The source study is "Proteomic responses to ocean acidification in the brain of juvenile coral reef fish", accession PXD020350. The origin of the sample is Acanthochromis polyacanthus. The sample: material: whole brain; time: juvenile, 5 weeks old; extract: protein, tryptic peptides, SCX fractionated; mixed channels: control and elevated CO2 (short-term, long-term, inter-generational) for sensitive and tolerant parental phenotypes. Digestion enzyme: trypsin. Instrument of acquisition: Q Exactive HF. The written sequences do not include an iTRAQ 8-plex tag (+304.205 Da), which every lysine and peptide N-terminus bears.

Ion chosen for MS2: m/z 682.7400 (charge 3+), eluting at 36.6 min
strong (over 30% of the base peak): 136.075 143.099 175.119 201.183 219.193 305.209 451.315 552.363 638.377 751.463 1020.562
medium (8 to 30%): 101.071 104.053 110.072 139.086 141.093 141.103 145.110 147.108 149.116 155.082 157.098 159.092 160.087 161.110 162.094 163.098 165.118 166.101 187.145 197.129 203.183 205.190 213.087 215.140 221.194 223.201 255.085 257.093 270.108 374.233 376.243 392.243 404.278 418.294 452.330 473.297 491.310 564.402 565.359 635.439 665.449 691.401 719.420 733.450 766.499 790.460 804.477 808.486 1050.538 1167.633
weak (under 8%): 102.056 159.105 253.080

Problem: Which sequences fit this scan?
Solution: SVFLGPDFITITK (0.99)

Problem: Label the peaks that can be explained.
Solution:
  270.108 int. GPD
  305.209 cleaved tag
  392.243 b1
  451.315 y1
  473.297 b2-H2O
  491.310 b2
  552.363 y2
  638.377 b3
  665.449 y3
  733.450 b4-H2O
  751.463 b4
  766.499 y4
  808.486 b5
  1020.562 b7
  1167.633 b8

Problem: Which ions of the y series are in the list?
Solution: y1, y2, y3 and y4.

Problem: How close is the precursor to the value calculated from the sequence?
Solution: Expected m/z 682.7414; deviation -2.0 ppm.